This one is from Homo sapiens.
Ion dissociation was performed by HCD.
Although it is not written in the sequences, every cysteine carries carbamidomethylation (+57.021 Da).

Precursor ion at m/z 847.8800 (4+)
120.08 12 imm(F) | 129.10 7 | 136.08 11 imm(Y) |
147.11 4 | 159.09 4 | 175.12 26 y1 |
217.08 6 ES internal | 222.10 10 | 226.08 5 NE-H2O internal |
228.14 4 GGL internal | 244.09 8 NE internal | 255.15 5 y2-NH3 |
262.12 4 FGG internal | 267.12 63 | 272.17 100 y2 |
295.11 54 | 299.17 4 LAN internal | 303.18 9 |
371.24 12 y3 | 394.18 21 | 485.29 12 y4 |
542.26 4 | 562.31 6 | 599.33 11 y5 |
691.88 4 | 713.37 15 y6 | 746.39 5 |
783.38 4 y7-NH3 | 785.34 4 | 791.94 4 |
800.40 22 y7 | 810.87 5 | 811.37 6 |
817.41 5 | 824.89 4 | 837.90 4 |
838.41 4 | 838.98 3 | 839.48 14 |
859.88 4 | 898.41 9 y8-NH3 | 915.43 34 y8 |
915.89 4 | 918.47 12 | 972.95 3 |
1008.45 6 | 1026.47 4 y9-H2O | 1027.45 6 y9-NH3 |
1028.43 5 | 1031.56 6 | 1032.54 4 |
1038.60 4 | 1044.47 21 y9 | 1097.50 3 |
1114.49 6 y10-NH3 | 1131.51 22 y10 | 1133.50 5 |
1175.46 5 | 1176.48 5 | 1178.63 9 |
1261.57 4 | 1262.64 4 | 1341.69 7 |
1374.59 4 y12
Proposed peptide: (ac)-GHSFSLYGNKCYLFGGLANESEDSNNNVPR - fairly confident
Formula: C146H214N42O50S
Precursor error: -9.0 ppm
Backbone bonds with an ion: 11 of 29